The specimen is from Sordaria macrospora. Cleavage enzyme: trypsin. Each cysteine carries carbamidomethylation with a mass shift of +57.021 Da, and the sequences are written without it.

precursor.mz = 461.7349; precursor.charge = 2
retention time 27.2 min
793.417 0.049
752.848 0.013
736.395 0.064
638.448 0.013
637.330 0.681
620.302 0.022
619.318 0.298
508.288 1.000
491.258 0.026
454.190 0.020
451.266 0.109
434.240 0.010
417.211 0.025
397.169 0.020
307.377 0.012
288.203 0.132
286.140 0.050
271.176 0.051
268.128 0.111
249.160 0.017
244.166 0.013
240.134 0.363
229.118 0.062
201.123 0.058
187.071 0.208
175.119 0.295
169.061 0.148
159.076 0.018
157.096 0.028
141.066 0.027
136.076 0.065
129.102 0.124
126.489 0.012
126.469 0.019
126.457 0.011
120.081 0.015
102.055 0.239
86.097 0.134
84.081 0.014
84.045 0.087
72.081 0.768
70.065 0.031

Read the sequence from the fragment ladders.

A neutral mass of 921.455 Da follows from the precursor at m/z 461.7349 with charge 2+.

In the y series, reading runs from the C-terminus and begins at water plus a proton (19.018):
y1 175.119: +156.101 = R
y2 288.203: +113.084 = L/I
y3 451.266: +163.063 = Y
y4 508.288: +57.022 = G
y5 637.330: +129.042 = E
y6 736.395: +99.065 = V
y7 793.417: +57.022 = G
Subtracting the last y ion from MH+: 129.05 = E

Beginning at a proton (1.007), read the b ions from the N-terminus:
b 187.071: +186.064 = a mass that would fit W, or A + D, or E + G
b 286.140: +99.069 = V

With a calculated mass of 921.456 Da, EGVEGYIR is the matched peptide. The mass differences alone cannot distinguish L from I.

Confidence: 0.99
Fragment annotation: 72.08 immonium V; 84.05 immonium E-H2O; 86.10 immonium L/I; 102.06 a1; 129.10 internal-GV-CO; 136.08 immonium Y; 157.10 internal-GV; 159.08 a2; 169.06 b2-H2O; 175.12 y1; 187.07 b2; 201.12 internal-VE-CO; 229.12 internal-VE; 268.13 b3-H2O; 271.18 y2-NH3; 286.14 b3; 288.20 y2; 397.17 b4-H2O; 434.24 y3-NH3; 451.27 y3; 454.19 b5-H2O; 491.26 y4-NH3; 508.29 y4; 619.32 y5-H2O; 620.30 y5-NH3; 637.33 y5; 736.40 y6; 793.42 y7